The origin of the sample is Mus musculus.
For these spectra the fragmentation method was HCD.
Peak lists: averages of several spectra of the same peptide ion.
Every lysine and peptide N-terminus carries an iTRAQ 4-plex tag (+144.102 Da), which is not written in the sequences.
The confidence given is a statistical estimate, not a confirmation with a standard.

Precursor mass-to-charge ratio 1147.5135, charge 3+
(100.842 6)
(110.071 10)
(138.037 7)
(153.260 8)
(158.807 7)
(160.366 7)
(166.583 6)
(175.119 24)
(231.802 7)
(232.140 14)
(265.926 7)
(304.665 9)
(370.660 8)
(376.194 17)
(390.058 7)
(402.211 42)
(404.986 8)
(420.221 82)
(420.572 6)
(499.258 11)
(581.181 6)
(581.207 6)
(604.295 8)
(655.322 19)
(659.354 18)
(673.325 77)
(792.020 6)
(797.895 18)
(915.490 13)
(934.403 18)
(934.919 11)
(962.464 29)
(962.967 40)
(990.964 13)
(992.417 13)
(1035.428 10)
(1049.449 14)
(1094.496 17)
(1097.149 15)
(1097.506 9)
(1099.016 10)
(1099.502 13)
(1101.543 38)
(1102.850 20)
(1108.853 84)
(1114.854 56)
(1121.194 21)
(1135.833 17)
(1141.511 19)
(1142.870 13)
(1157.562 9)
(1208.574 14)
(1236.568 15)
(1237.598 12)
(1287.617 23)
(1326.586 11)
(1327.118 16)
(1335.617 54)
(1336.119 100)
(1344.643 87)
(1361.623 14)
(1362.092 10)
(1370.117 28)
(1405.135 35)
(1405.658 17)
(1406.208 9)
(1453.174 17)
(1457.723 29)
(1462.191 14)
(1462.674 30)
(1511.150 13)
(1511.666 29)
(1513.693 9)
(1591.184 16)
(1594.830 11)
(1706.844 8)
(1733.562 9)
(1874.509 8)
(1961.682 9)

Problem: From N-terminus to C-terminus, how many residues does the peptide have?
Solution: Its length is 31 residues.

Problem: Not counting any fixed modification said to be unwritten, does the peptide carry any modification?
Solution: Yes, phosphorylation on S6.

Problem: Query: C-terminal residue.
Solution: Arginine (R)

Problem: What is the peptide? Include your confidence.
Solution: SSTPSS(ph)PTGTSSTDSGGQHLGWGEQQGQWLR (95%)

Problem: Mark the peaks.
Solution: {"y25^2+ isotope": 1336.119, "y11": 1344.643, "b3": 420.221, "b6-H3PO4": 673.325, "prec-H3PO4^3+": 1114.854, "y25^2+": 1335.617, "b3-H2O": 402.211, "y17^2+ isotope": 962.967, "y9": 1101.543, "y28-H3PO4^2+ isotope": 1462.674, "y28^2+ isotope": 1511.666, "y12": 1457.723, "y17^2+": 962.464, "y26-H3PO4^2+": 1370.117, "y1": 175.119, "y10": 1287.617, "prec-H2O^3+": 1141.511, "y13^2+": 797.895, "y5": 659.354, "y25-NH3^2+": 1327.118, "y23^2+": 1236.568, "y28-H3PO4^2+": 1462.191, "b1": 232.140, "y7": 915.490, "y28^2+": 1511.150, "b19^2+": 992.417, "b4-H2O": 499.258, "Imm-H": 110.071, "b5": 604.295}